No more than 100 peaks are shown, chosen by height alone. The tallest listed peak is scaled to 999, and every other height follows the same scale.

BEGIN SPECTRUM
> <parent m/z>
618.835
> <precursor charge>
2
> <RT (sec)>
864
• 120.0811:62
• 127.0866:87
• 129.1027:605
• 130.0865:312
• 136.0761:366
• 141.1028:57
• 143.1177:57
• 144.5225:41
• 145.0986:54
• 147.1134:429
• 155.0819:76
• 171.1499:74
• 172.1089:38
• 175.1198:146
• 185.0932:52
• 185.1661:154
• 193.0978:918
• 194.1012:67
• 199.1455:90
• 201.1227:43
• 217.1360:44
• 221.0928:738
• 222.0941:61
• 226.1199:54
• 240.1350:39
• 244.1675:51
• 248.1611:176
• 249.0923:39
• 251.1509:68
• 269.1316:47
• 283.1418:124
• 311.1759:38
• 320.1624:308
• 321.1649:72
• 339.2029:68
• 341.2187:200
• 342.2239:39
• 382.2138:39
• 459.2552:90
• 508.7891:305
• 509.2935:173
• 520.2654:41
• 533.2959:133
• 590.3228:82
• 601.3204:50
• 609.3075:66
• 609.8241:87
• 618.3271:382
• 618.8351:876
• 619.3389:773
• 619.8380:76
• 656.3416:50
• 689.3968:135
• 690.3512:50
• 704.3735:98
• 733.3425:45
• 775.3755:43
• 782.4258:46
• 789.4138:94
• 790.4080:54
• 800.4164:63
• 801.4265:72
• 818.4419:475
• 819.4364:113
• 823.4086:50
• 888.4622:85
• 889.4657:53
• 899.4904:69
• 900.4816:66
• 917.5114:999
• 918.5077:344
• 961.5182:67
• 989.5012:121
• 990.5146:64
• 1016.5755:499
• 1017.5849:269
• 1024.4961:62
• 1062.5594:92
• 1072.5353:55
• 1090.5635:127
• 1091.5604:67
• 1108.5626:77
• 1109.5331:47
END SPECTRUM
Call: GYVVERPSTTK (0.99)
Theoretical neutral mass: 1235.6510 Da; Bonds covered: 10 of 10; Protein's organism: Homo sapiens; Precursor neutral mass: 1235.655 Da; Specificity: one end was not made by the enzyme
Annotation:
ion	m/z
y1-H2O	129.1027
y1-NH3	130.0865
immonium Y	136.0761
y1	147.1134
int. VV-CO	171.1499
int. PS	185.0932
a2	193.0978
a2 isotope	194.1012
int. VV	199.1455
b2	221.0928
b2 isotope	222.0941
y2	248.1611
b3	320.1624
b3 isotope	321.1649
y8++	459.2552
y9++	508.7891
y9++ isotope	509.2935
y5	533.2959
y10++	590.3228
p-H2O++	609.8241
p++	618.8351
p++ isotope	619.3389
p++ 2nd isotope	619.8380
y6	689.3968
b6	704.3735
b7	801.4265
y7	818.4419
b8	888.4622
b8 isotope	889.4657
y8-H2O	899.4904
y8-NH3	900.4816
y8	917.5114
y8 isotope	918.5077
a9	961.5182
b9	989.5012
y9	1016.5755
y9 isotope	1017.5849
a10	1062.5594
b10-H2O	1072.5353
b10	1090.5635
b10 isotope	1091.5604

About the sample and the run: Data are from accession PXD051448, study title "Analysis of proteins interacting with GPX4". The sample material stems from Homo sapiens. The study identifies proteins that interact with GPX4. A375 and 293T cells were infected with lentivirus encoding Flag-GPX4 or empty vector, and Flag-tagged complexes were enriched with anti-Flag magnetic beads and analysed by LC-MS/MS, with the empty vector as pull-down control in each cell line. The sample: strain: HEK293T; material: cell lysate; genotype: empty vector; extract: anti-Flag immunoprecipitation. Digestion was done with trypsin. Acquisition details: instrument LTQ Orbitrap, fragmentation HCD.